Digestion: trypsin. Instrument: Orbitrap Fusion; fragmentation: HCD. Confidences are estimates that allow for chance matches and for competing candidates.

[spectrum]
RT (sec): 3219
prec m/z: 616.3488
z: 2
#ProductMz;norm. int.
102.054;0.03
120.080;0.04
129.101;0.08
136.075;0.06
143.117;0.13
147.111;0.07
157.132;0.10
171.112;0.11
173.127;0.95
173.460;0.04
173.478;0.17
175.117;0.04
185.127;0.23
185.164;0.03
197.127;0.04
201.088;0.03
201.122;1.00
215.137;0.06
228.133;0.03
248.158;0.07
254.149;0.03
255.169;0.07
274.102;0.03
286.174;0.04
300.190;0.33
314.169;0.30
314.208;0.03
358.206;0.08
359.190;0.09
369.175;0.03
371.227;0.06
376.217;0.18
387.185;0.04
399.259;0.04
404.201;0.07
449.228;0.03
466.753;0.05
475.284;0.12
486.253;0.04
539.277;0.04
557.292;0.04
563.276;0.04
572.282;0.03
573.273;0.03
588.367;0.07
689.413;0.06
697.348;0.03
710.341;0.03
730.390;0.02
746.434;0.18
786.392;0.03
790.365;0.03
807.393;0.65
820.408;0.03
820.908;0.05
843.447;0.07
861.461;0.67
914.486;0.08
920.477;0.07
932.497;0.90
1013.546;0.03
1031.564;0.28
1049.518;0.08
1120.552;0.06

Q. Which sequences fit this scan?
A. SLVAN(deam)GTLVQTK [confident, 99%]

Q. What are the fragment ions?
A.
m/z 147.111: y1
m/z 248.158: y2
m/z 376.217: y3
m/z 475.284: y4
m/z 588.367: y5
m/z 689.413: y6
m/z 746.434: y7
m/z 861.461: y8
m/z 932.497: y9
m/z 466.753: y9^2
m/z 1031.564: y10
m/z 201.122: b2
m/z 300.190: b3
m/z 371.227: b4
m/z 486.253: b5
m/z 129.101: y1-H2O
m/z 358.206: y3-H2O
m/z 359.190: y3-NH3
m/z 843.447: y8-H2O
m/z 914.486: y9-H2O
m/z 1013.546: y10-H2O
m/z 173.127: a2
m/z 143.117: internal-VA-CO
m/z 171.112: internal-VA
m/z 197.127: internal-TL-H2O
m/z 215.137: internal-TL
m/z 228.133: internal-VQ
m/z 274.102: internal-N(deam)GT
m/z 387.185: internal-N(deam)GTL

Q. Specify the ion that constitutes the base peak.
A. The signal at m/z 201.122 corresponds to b2, namely the first 2 residues (SL), charge 1+.